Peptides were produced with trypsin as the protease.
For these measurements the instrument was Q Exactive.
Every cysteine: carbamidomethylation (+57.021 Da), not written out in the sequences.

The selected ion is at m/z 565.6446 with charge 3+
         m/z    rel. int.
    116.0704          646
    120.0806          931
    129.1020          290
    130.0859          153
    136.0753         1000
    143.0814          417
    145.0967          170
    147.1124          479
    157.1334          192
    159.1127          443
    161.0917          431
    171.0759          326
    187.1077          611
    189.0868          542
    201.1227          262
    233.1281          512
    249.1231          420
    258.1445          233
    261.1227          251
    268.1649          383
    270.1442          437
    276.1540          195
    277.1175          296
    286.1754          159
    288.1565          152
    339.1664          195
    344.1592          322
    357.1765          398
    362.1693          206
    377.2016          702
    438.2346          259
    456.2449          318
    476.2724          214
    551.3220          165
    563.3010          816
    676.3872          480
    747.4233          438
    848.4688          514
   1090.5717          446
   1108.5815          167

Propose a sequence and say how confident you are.
STVSVLPYTAISVTEK
How sure: 99%

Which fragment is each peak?
147.11 → y1
276.15 → y2
377.20 → y3
476.27 → y4
563.30 → y5
676.39 → y6
747.42 → y7
848.47 → y8
1108.58 → y10
189.09 → b2
288.16 → b3
129.10 → y1-18
130.09 → y1-17
258.14 → y2-18
1090.57 → y10-18
171.08 → b2-18
270.14 → b3-18
357.18 → b4-18
456.24 → b5-18
161.09 → a2
159.11 → int(VS-28)
187.11 → int(VS)
201.12 → int(TV)
233.13 → int(PY-28)
261.12 → int(PY)
268.16 → int(VSV-18)
286.18 → int(VSV)
344.16 → int(PYT-18)
362.17 → int(PYT)
136.08 → Imm-Y